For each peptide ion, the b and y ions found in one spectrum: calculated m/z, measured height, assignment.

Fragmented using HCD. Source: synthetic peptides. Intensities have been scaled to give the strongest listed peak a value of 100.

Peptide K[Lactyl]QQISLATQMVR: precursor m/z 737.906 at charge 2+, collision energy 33
Peak: 175.119, Intensity: 29 <y1> / Peak: 274.187, Intensity: 3 <y2> / Peak: 329.182, Intensity: 51 <b2> / Peak: 405.228, Intensity: 6 <y3> / Peak: 457.241, Intensity: 38 <b3> / Peak: 533.286, Intensity: 6 <y4>
Peak: 570.325, Intensity: 4 <b4> / Peak: 634.334, Intensity: 15 <y5> / Peak: 657.357, Intensity: 2 <b5> / Peak: 705.371, Intensity: 30 <y6> / Peak: 818.455, Intensity: 23 <y7> / Peak: 905.487, Intensity: 100 <y8>
Peak: 1018.571, Intensity: 50 <y9> / Peak: 1146.630, Intensity: 86 <y10> / Peak: 1201.625, Intensity: 2 <b10> / Peak: 1274.688, Intensity: 10 <y11>

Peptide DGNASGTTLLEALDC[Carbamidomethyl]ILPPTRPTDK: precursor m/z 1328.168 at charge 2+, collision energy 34
Peak: 147.113, Intensity: 3 <y1> / Peak: 287.099, Intensity: 7 <b3> / Peak: 358.136, Intensity: 8 <b4> / Peak: 445.168, Intensity: 3 <b5> / Peak: 460.240, Intensity: 8 <y4> / Peak: 502.189, Intensity: 2 <b6>
Peak: 704.285, Intensity: 3 <b8> / Peak: 814.442, Intensity: 8 <y7> / Peak: 817.369, Intensity: 6 <b9> / Peak: 911.495, Intensity: 100 <y8> / Peak: 930.453, Intensity: 3 <b10> / Peak: 1024.579, Intensity: 15 <y9>
Peak: 1059.495, Intensity: 3 <b11> / Peak: 1130.532, Intensity: 4 <b12> / Peak: 1137.663, Intensity: 3 <y10> / Peak: 1297.693, Intensity: 12 <y11> / Peak: 1412.720, Intensity: 12 <y12> / Peak: 1525.804, Intensity: 12 <y13>
Peak: 1596.841, Intensity: 13 <y14> / Peak: 1725.884, Intensity: 10 <y15> / Peak: 1838.968, Intensity: 10 <y16>

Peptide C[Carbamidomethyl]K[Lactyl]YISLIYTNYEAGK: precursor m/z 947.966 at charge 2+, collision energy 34
Peak: 147.113, Intensity: 31 <y1> / Peak: 204.134, Intensity: 50 <y2> / Peak: 275.171, Intensity: 100 <y3> / Peak: 404.214, Intensity: 56 <y4> / Peak: 567.277, Intensity: 63 <y5> / Peak: 681.320, Intensity: 62 <y6>
Peak: 782.368, Intensity: 82 <y7> / Peak: 810.884, Intensity: 82 <b12 2+> / Peak: 945.431, Intensity: 98 <y8> / Peak: 1058.515, Intensity: 57 <y9> / Peak: 1171.599, Intensity: 28 <y10> / Peak: 1258.631, Intensity: 77 <y11>
Peak: 1371.715, Intensity: 34 <y12> / Peak: 1534.779, Intensity: 15 <y13>

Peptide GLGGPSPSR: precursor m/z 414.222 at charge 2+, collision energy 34
Peak: 171.113, Intensity: 4 <b2> / Peak: 175.119, Intensity: 100 <y1> / Peak: 228.134, Intensity: 15 <b3> / Peak: 262.151, Intensity: 42 <y2> / Peak: 285.156, Intensity: 4 <b4> / Peak: 300.659, Intensity: 2 <y6 2+>
Peak: 382.208, Intensity: 4 <b5> / Peak: 469.241, Intensity: 3 <b6> / Peak: 543.289, Intensity: 2 <y5> / Peak: 566.293, Intensity: 5 <b7> / Peak: 600.310, Intensity: 24 <y6> / Peak: 653.325, Intensity: 9 <b8>

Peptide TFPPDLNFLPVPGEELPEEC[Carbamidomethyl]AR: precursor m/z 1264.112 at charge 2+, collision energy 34
Peak: 175.119, Intensity: 33 <y1> / Peak: 249.123, Intensity: 9 <b2> / Peak: 761.325, Intensity: 24 <y6> / Peak: 874.409, Intensity: 8 <y7> / Peak: 1003.451, Intensity: 11 <y8> / Peak: 1140.054, Intensity: 15 <y20 2+>
Peak: 1286.568, Intensity: 65 <y11> / Peak: 1482.689, Intensity: 100 <y13> / Peak: 1595.773, Intensity: 18 <y14>

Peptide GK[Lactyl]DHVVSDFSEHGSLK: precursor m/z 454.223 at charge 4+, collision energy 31
Peak: 147.113, Intensity: 46 <y1> / Peak: 255.619, Intensity: 17 <b4 2+> / Peak: 258.145, Intensity: 16 <b2> / Peak: 260.197, Intensity: 6 <y2> / Peak: 271.158, Intensity: 23 <y5 2+> / Peak: 305.153, Intensity: 18 <b5 2+>
Peak: 335.680, Intensity: 2 <y6 2+> / Peak: 347.229, Intensity: 6 <y3> / Peak: 353.170, Intensity: 4 <b9 3+> / Peak: 354.687, Intensity: 8 <b6 2+> / Peak: 369.509, Intensity: 1 <y10 3+> / Peak: 373.172, Intensity: 7 <b3>
Peak: 379.196, Intensity: 17 <y7 2+> / Peak: 398.203, Intensity: 2 <b7 2+> / Peak: 404.250, Intensity: 35 <y4> / Peak: 435.554, Intensity: 1 <y12 3+> / Peak: 452.730, Intensity: 49 <y8 2+> / Peak: 455.717, Intensity: 5 <b8 2+>
Peak: 481.241, Intensity: 6 <y13 3+> / Peak: 510.231, Intensity: 100 <b4> / Peak: 518.899, Intensity: 2 <b14 3+> / Peak: 519.583, Intensity: 41 <y14 3+> / Peak: 529.251, Intensity: 1 <b9 2+> / Peak: 541.309, Intensity: 29 <y5>
Peak: 553.759, Intensity: 74 <y10 2+> / Peak: 572.767, Intensity: 1 <b10 2+> / Peak: 586.288, Intensity: 6 <y15 3+> / Peak: 603.293, Intensity: 23 <y11 2+> / Peak: 609.299, Intensity: 41 <b5> / Peak: 652.828, Intensity: 7 <y12 2+>
Peak: 670.352, Intensity: 15 <y6> / Peak: 705.818, Intensity: 3 <b12 2+> / Peak: 708.367, Intensity: 8 <b6> / Peak: 721.357, Intensity: 1 <y13 2+> / Peak: 734.329, Intensity: 3 <b13 2+> / Peak: 757.384, Intensity: 33 <y7>
Peak: 777.845, Intensity: 6 <b14 2+> / Peak: 795.400, Intensity: 2 <b7> / Peak: 904.452, Intensity: 15 <y8> / Peak: 910.427, Intensity: 7 <b8> / Peak: 1019.479, Intensity: 10 <y9> / Peak: 1057.495, Intensity: 2 <b9>
Peak: 1106.511, Intensity: 14 <y10> / Peak: 1144.527, Intensity: 1 <b10> / Peak: 1205.580, Intensity: 1 <y11> / Peak: 1273.570, Intensity: 1 <b11>

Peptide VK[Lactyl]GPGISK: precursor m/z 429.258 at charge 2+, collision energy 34
Peak: 147.113, Intensity: 23 <y1> / Peak: 234.145, Intensity: 42 <y2> / Peak: 300.192, Intensity: 16 <b2> / Peak: 347.229, Intensity: 9 <y3> / Peak: 356.205, Intensity: 1 <b7 2+> / Peak: 357.213, Intensity: 7 <b3>
Peak: 379.724, Intensity: 10 <y7 2+> / Peak: 404.250, Intensity: 7 <y4> / Peak: 454.266, Intensity: 1 <b4> / Peak: 501.303, Intensity: 29 <y5> / Peak: 511.287, Intensity: 8 <b5> / Peak: 558.325, Intensity: 100 <y6>
Peak: 624.372, Intensity: 2 <b6> / Peak: 758.441, Intensity: 54 <y7>

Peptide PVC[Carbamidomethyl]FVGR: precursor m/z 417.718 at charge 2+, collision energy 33
Peak: 175.119, Intensity: 36 <y1> / Peak: 197.128, Intensity: 20 <b2> / Peak: 232.140, Intensity: 8 <y2> / Peak: 319.658, Intensity: 1 <y5 2+> / Peak: 331.209, Intensity: 10 <y3> / Peak: 357.159, Intensity: 5 <b3>
Peak: 478.277, Intensity: 24 <y4> / Peak: 638.308, Intensity: 100 <y5> / Peak: 737.376, Intensity: 50 <y6>

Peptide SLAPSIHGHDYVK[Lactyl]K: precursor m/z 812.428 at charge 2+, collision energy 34
Peak: 147.113, Intensity: 27 <y1> / Peak: 201.123, Intensity: 87 <b2> / Peak: 272.160, Intensity: 21 <b3> / Peak: 347.229, Intensity: 100 <y2> / Peak: 369.213, Intensity: 9 <b4> / Peak: 446.297, Intensity: 16 <y3>
Peak: 528.267, Intensity: 19 <y8 2+> / Peak: 584.809, Intensity: 7 <y9 2+> / Peak: 589.783, Intensity: 6 <b11 2+> / Peak: 609.361, Intensity: 23 <y4> / Peak: 628.325, Intensity: 8 <y10 2+> / Peak: 639.317, Intensity: 6 <b12 2+>
Peak: 676.852, Intensity: 95 <y11 2+> / Peak: 706.388, Intensity: 11 <b7> / Peak: 712.370, Intensity: 33 <y12 2+> / Peak: 724.388, Intensity: 9 <y5> / Peak: 861.446, Intensity: 16 <y6> / Peak: 900.469, Intensity: 8 <b9>
Peak: 918.468, Intensity: 60 <y7> / Peak: 1015.496, Intensity: 17 <b10> / Peak: 1055.527, Intensity: 62 <y8> / Peak: 1168.611, Intensity: 11 <y9> / Peak: 1178.559, Intensity: 25 <b11> / Peak: 1255.643, Intensity: 20 <y10>
Peak: 1277.627, Intensity: 40 <b12> / Peak: 1352.696, Intensity: 56 <y11> / Peak: 1423.733, Intensity: 12 <y12> / Peak: 1477.743, Intensity: 5 <b13>

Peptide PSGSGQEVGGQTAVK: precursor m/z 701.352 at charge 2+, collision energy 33
Peak: 147.113, Intensity: 38 <y1> / Peak: 185.092, Intensity: 29 <b2> / Peak: 242.114, Intensity: 8 <b3> / Peak: 246.181, Intensity: 18 <y2> / Peak: 317.218, Intensity: 24 <y3> / Peak: 329.146, Intensity: 23 <b4>
Peak: 418.266, Intensity: 16 <y4> / Peak: 514.226, Intensity: 21 <b6> / Peak: 603.346, Intensity: 22 <y6> / Peak: 643.268, Intensity: 20 <b7> / Peak: 660.367, Intensity: 100 <y7> / Peak: 742.337, Intensity: 28 <b8>
Peak: 759.436, Intensity: 52 <y8> / Peak: 799.358, Intensity: 8 <b9> / Peak: 888.479, Intensity: 53 <y9> / Peak: 984.438, Intensity: 11 <b11> / Peak: 1016.537, Intensity: 14 <y10> / Peak: 1073.559, Intensity: 31 <y11>
Peak: 1156.523, Intensity: 15 <b13> / Peak: 1160.591, Intensity: 13 <y12> / Peak: 1217.612, Intensity: 42 <y13> / Peak: 1255.591, Intensity: 9 <b14> / Peak: 1304.644, Intensity: 51 <y14>

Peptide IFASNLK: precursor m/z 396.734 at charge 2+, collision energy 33
Peak: 147.113, Intensity: 44 <y1> / Peak: 260.197, Intensity: 30 <y2> / Peak: 261.160, Intensity: 22 <b2> / Peak: 340.192, Intensity: 2 <y6 2+> / Peak: 374.240, Intensity: 21 <y3> / Peak: 461.272, Intensity: 42 <y4>
Peak: 532.309, Intensity: 100 <y5> / Peak: 533.272, Intensity: 7 <b5> / Peak: 679.377, Intensity: 75 <y6>

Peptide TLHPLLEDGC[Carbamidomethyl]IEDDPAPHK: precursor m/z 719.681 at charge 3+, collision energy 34
Peak: 147.113, Intensity: 12 <y1> / Peak: 215.139, Intensity: 8 <b2> / Peak: 275.161, Intensity: 10 <y5 2+> / Peak: 284.172, Intensity: 11 <y2> / Peak: 332.674, Intensity: 2 <y6 2+> / Peak: 352.198, Intensity: 47 <b3>
Peak: 381.224, Intensity: 85 <y3> / Peak: 402.734, Intensity: 6 <b7 2+> / Peak: 452.262, Intensity: 8 <y4> / Peak: 460.248, Intensity: 8 <b8 2+> / Peak: 488.759, Intensity: 3 <b9 2+> / Peak: 549.314, Intensity: 100 <y5>
Peak: 562.335, Intensity: 16 <b5> / Peak: 625.316, Intensity: 5 <b11 2+> / Peak: 664.341, Intensity: 27 <y6> / Peak: 675.419, Intensity: 22 <b6> / Peak: 779.368, Intensity: 30 <y7> / Peak: 804.461, Intensity: 17 <b7>
Peak: 903.422, Intensity: 4 <y16 2+> / Peak: 908.411, Intensity: 54 <y8> / Peak: 919.488, Intensity: 14 <b8> / Peak: 976.510, Intensity: 26 <b9> / Peak: 1021.495, Intensity: 21 <y9> / Peak: 1136.541, Intensity: 42 <b10>
Peak: 1181.526, Intensity: 3 <y10> / Peak: 1238.547, Intensity: 4 <y11> / Peak: 1249.625, Intensity: 3 <b11> / Peak: 1353.574, Intensity: 4 <y12> / Peak: 1482.617, Intensity: 3 <y13> / Peak: 1608.721, Intensity: 4 <b14>

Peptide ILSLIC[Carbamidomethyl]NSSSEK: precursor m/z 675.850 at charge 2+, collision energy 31
Peak: 147.113, Intensity: 40 <y1> / Peak: 227.175, Intensity: 75 <b2> / Peak: 314.207, Intensity: 59 <b3> / Peak: 363.187, Intensity: 12 <y3> / Peak: 427.292, Intensity: 10 <b4> / Peak: 450.219, Intensity: 12 <y4>
Peak: 462.708, Intensity: 9 <y8 2+> / Peak: 519.250, Intensity: 12 <y9 2+> / Peak: 537.251, Intensity: 9 <y5> / Peak: 540.376, Intensity: 4 <b5> / Peak: 562.766, Intensity: 3 <y10 2+> / Peak: 651.294, Intensity: 18 <y6>
Peak: 811.325, Intensity: 94 <y7> / Peak: 901.481, Intensity: 1 <b8> / Peak: 924.409, Intensity: 65 <y8> / Peak: 1037.493, Intensity: 18 <y9> / Peak: 1124.525, Intensity: 100 <y10> / Peak: 1237.609, Intensity: 16 <y11>